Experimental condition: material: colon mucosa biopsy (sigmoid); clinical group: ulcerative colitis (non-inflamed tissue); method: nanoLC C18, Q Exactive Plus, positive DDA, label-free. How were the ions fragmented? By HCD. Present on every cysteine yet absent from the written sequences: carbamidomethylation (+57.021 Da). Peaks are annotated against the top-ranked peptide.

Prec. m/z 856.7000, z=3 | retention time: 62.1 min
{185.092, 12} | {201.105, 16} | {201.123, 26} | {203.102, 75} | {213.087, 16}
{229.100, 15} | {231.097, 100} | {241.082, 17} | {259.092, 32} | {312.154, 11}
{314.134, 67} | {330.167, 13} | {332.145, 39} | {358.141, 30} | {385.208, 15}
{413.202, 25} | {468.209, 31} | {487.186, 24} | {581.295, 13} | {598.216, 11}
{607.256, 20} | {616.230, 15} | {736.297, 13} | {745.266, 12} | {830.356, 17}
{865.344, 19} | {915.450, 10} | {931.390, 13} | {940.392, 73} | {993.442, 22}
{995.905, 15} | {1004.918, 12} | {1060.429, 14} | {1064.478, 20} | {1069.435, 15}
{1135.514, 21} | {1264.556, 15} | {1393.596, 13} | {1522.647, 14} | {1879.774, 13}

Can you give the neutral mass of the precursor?
2567.078 Da [(m/z − 1.00728) × 3].

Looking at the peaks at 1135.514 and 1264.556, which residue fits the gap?
For a gap of 129.042, the match is glutamate (E), with residue mass 129.043.

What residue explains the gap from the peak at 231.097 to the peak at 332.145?
The interval measures 101.048 and matches threonine (T), residue mass 101.048.

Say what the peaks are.
201.11 int PM-CO; 201.12 int TV; 203.10 a2; 213.09 b2-H2O; 229.10 int PM; 231.10 b2; 241.08 int EE-H2O; 259.09 int EE; 312.15 int ETV-H2O; 314.13 b3-H2O; 330.17 int ETV; 332.15 b3; 358.14 int EPM; 413.20 b4-H2O; 487.19 int EEPM; 607.26 y5; 616.23 int PMEEE; 736.30 y6; 865.34 y7; 931.39 y16-H2O++; 940.39 y16++; 993.44 y8; 995.91 y17-H2O++; 1004.92 y17++; 1060.43 y18-H2O++; 1064.48 y9; 1069.44 y18++; 1135.51 y10; 1264.56 y11; 1393.60 y12; 1522.65 y13; 1879.77 y16

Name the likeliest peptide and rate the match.
TETVEEPMEEEEAAKEEKEESD
Chance of being right: 90%
Runners-up: nothing close

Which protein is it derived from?
Endoplasmin (HSP90B1, P14625), residues 286 to 307.

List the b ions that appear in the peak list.
b2 and b3.